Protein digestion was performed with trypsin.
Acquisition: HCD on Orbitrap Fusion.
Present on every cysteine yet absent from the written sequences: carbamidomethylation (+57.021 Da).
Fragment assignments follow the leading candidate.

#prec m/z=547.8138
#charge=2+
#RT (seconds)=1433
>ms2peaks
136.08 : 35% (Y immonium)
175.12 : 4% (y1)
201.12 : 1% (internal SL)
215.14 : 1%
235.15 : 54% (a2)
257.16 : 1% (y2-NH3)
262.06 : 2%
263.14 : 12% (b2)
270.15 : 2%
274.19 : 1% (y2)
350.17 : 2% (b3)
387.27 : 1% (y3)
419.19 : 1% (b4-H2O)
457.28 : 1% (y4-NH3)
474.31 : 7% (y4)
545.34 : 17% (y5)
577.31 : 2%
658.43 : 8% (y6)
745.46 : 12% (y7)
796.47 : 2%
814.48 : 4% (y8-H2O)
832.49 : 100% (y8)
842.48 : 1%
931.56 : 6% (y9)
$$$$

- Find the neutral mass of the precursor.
  Take the m/z, subtract 1.00728, multiply what remains by 2, and you get 1093.613 Da.

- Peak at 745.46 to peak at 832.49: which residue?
  Between the peaks lies a gap of 87.03, matching serine (S), for which the residue mass is 87.03.

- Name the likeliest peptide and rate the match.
  YVSSLASIVR
Confidence: 99%
Alternatives: none in contention

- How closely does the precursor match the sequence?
  From the calculated m/z, 547.8139, an error of -0.1 ppm follows.

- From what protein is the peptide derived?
  CBS domain-containing protein (kuste3937, Q1Q3V8, Kuenenia stuttgartiensis), residues 14 to 23; number of other genes with the same peptide: 1.